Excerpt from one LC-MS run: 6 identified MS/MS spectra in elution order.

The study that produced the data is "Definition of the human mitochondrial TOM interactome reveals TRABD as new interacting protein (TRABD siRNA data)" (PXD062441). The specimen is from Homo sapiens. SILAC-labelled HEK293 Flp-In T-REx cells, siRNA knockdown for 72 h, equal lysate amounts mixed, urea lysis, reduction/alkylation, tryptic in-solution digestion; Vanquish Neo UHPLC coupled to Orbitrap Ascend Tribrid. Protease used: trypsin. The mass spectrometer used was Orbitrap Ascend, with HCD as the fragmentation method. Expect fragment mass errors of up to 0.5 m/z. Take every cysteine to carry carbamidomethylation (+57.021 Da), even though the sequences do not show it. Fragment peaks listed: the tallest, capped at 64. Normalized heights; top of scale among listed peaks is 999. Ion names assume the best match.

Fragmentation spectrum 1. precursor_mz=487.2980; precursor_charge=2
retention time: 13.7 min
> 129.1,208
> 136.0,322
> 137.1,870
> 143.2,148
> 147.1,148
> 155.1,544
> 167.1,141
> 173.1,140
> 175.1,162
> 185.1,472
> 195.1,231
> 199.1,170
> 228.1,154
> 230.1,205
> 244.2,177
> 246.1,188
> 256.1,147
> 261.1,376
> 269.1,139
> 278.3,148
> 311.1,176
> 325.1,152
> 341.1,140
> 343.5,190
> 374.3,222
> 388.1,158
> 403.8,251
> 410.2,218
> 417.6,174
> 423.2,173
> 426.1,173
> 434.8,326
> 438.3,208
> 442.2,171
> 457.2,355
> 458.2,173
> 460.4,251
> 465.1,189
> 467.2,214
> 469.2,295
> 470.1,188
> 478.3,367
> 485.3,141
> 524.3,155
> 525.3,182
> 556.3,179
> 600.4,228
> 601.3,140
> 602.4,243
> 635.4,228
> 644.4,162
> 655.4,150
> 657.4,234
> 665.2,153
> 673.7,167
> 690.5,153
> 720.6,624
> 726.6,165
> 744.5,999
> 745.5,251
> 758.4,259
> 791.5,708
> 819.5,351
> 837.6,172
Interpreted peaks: 155.1 y1 +K[+8.0142], 311.1 y3 +GV, 410.2 y4 +V, 744.5 y7 +AR[+10.0083]P, 230.1 b2 +TQ, 467.2 b4 +AR[+10.0083], 720.6 b7 +PVG, 819.5 b8 +V, 137.1 y1-18, 478.3 precursor-18(2+), 745.5 y7 isotope
Leading candidate: TQAR[+10.0083]PVGVK[+8.0142]
ID confidence: very strong, 99%
Molecular formula: C29[13C]12H74N8[15N]6O12
Source protein: Activator of 90 kDa heat shock protein ATPase homolog 1 (AHSA1, O95433)
Position in protein: 195-203
Residues the ladder does not order: T1-Q2, A3-R4

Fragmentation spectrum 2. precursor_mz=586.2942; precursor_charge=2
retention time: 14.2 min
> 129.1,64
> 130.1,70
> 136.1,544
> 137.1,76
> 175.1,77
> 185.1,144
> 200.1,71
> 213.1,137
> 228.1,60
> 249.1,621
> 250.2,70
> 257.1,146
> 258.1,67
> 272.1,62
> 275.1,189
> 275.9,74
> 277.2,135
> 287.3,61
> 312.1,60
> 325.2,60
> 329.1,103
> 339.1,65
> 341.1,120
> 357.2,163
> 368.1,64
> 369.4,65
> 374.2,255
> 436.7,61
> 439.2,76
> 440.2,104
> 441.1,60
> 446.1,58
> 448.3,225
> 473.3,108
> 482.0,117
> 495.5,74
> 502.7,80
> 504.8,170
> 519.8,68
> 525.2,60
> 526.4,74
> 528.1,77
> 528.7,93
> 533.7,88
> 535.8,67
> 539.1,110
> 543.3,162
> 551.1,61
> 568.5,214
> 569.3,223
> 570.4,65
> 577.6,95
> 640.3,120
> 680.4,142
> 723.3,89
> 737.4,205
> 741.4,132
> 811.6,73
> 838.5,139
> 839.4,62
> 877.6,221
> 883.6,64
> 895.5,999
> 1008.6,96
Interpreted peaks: 357.2 y3 +TTK[+8.0142], 543.3 y5 +AD, 680.4 y6 +H, 737.4 y7 +G, 369.4 y7(2+), 838.5 y8 +T, 895.5 y9 +G, 448.3 y9(2+), 1008.6 y10 +I, 504.8 y10(2+), 277.2 b2 +YI, 526.4 y5-17, 877.6 y9-18, 249.1 a2, 577.6 precursor-18(2+), 839.4 y8 isotope
Leading candidate: YIGTGHADTTK[+8.0142]
ID confidence: very strong, 99%
Molecular formula: C44[13C]6H78N12[15N]2O18
Source protein: Splicing factor 3B subunit 5 (SF3B5, Q9BWJ5)
Position in protein: 18-28
Residues the ladder does not order: A7-D8, T9-K11

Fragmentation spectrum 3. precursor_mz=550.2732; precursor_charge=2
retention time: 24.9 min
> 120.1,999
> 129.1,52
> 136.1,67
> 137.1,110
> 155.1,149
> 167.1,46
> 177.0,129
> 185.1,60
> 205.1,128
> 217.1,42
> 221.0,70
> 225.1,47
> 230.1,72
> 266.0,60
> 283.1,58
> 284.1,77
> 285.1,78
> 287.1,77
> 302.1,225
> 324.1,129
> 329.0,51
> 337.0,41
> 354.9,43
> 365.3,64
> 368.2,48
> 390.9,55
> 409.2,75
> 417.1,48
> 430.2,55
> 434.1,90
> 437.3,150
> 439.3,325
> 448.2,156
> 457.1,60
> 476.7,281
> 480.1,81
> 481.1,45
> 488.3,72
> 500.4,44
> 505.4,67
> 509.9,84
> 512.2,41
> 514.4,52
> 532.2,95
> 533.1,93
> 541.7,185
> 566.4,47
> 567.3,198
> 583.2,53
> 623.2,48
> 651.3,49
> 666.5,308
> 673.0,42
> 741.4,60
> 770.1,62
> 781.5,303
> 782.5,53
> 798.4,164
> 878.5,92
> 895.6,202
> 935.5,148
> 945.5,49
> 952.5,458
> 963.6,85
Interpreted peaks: 155.1 y1 +K[+8.0142], 439.3 y3 +HF, 567.3 y4 +Q, 666.5 y5 +V, 781.5 y6 +D, 895.6 y7 +N, 448.2 y7(2+), 952.5 y8 +G, 476.7 y8(2+), 205.1 b2 +FG, 434.1 b4 +ND, 798.4 b7 +VQH, 945.5 b8 +F, 137.1 y1-18, 285.1 y2-17, 878.5 y7-17, 935.5 y8-17, 417.1 b4-17, 177.0 a2, 302.1 y2 or b3-17, 782.5 y6 isotope
Leading candidate: FGNDVQHFK[+8.0142]
ID confidence: very strong, 99%
Molecular formula: C44[13C]6H70N12[15N]2O14
Source protein: Growth factor receptor-bound protein 2 (GRB2, P62993)
Position in protein: 101-109
Residues the ladder does not order: none

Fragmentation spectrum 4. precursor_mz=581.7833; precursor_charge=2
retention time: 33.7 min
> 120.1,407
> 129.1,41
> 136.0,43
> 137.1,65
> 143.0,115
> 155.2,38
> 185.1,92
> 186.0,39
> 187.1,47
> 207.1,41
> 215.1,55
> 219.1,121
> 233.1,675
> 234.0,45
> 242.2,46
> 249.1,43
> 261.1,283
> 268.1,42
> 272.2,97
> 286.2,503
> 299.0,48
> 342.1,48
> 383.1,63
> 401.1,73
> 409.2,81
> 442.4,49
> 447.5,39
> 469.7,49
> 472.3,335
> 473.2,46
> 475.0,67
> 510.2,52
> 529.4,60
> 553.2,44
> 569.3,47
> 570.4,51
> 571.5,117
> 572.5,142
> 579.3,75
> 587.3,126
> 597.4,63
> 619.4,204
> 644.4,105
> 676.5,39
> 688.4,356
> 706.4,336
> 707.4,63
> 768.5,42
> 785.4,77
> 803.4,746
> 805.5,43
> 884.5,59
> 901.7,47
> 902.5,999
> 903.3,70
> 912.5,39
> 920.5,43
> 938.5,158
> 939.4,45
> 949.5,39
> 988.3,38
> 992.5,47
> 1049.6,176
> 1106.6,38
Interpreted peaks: 185.1 y1 +R[+10.0083], 286.2 y2 +T, 401.1 y3 +D, 472.3 y4 +A, 587.3 y5 +D, 688.4 y6 +T, 803.4 y7 +D, 902.5 y8 +V, 1049.6 y9 +F, 261.1 b2 +LF, 268.1 y2-18, 569.3 y5-18, 570.4 y5-17, 785.4 y7-18, 884.5 y8-18, 233.1 a2, 120.1 immonium F, 473.2 y4 isotope, 903.3 y8 isotope
Leading candidate: LFVDTDADTR[+10.0083]
ID confidence: very strong, 99%
Molecular formula: C43[13C]6H77N9[15N]4O19
Source protein: Uridine-cytidine kinase 2 (UCK2, Q9BZX2)
Position in protein: 153-162
Residues the ladder does not order: none

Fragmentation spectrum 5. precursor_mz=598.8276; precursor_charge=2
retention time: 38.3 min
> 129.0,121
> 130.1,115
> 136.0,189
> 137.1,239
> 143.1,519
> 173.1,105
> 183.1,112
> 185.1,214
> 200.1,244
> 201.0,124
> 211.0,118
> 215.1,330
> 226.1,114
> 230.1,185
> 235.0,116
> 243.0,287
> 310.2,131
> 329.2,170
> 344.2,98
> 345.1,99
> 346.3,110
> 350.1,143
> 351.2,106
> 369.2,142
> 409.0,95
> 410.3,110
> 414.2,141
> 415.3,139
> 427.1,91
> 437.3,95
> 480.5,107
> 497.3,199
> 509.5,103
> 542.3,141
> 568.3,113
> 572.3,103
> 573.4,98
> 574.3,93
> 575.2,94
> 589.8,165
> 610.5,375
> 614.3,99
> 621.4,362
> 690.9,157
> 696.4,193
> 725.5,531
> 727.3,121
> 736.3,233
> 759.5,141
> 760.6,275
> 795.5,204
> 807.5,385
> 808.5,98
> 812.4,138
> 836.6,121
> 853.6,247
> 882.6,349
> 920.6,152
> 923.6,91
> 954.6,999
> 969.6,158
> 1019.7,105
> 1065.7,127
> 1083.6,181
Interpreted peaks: 185.1 y1 +R[+10.0083], 369.2 y3 +AL, 497.3 y4 +Q, 610.5 y5 +I, 725.5 y6 +D, 853.6 y7 +Q, 954.6 y8 +T, 1083.6 y9 +E, 243.0 b2 +IE, 344.2 b3 +T, 215.1 a2, 589.8 precursor-18(2+)
Leading candidate: IETQDIQALR[+10.0083]
ID confidence: very strong, 99%
Molecular formula: C44[13C]6H87N11[15N]4O18
Source protein: NAD-dependent malic enzyme, mitochondrial (ME2, P23368)
Position in protein: 58-67
Residues the ladder does not order: A8-L9

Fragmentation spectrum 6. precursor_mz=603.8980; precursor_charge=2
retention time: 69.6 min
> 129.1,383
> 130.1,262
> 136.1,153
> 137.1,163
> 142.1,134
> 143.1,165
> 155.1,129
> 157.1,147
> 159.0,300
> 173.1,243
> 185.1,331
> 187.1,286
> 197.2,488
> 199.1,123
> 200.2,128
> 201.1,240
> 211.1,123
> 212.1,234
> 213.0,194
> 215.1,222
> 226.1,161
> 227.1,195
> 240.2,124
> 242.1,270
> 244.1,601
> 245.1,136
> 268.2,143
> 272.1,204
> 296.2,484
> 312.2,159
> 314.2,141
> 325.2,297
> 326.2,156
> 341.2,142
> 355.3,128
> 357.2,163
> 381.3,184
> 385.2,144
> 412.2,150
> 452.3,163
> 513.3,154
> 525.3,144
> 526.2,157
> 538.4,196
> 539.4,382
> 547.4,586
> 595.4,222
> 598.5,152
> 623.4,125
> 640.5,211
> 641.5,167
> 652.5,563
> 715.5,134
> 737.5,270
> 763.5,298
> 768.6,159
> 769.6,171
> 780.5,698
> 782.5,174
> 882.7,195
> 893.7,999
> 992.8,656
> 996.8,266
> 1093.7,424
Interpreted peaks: 155.1 y1 +K[+8.0142], 268.2 y2 +L, 381.3 y3 +L, 452.3 y4 +A, 539.4 y5 +S, 652.5 y6 +L, 780.5 y7 +Q, 893.7 y8 +L, 992.8 y9 +V, 1093.7 y10 +T, 547.4 y10(2+), 215.1 b2 +IT, 314.2 b3 +V, 137.1 y1-18, 197.2 b2-18, 296.2 b3-18, 737.5 b7-18, 187.1 a2, 640.5 a6, 538.4 b5-17 or y10-18(2+)
Leading candidate: ITVLQLSALLK[+8.0142]
ID confidence: very strong, 99%
Molecular formula: C50[13C]6H103N11[15N]2O15
Source protein: E3 ubiquitin-protein ligase UBR4 (UBR4, Q5T4S7)
Position in protein: 1921-1931
Residues the ladder does not order: none